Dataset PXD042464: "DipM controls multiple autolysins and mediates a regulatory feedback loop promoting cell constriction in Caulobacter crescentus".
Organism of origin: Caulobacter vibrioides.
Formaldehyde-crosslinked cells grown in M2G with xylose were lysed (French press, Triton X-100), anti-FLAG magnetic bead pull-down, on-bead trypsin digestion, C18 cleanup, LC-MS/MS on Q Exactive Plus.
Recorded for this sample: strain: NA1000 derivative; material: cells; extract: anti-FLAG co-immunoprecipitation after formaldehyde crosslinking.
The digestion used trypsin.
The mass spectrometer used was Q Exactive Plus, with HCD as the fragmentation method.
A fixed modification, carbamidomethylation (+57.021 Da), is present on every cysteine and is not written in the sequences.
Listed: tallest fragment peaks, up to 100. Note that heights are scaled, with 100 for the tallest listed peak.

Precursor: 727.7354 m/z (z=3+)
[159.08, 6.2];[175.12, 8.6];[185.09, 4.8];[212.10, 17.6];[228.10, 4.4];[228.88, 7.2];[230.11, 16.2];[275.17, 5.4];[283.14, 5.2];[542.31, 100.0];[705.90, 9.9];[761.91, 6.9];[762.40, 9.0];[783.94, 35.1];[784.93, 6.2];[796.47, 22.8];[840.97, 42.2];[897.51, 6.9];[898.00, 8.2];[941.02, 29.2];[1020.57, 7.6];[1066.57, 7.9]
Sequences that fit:
* AASASINGVVIDPMRLPQSVR - high, 90%
Modifications: none
Elemental formula: C93H161N29O29S
Theoretical neutral mass: 2180.1736 Da
Precursor error: +4.9 ppm
Bond coverage: 8 of 20
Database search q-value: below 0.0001
From protein: TonB-dependent receptor (CCNA_01585, A0A0H3C7T0)
Protein positions: 42-62
Measured neutral mass: 2180.184 Da
Residues whose order the peaks leave open: A1-S3, G8-V9, V10-D12, P13-V20
Ions assigned: [(175.12, "y1"), (542.31, "y9^2"), (705.90, "y12^2"), (783.94, "y14^2"), (840.97, "y15^2"), (897.51, "y16^2"), (941.02, "y17^2"), (230.11, "b3"), (1066.57, "y9-NH3"), (212.10, "b3-H2O"), (283.14, "b4-H2O"), (159.08, "internal AS")]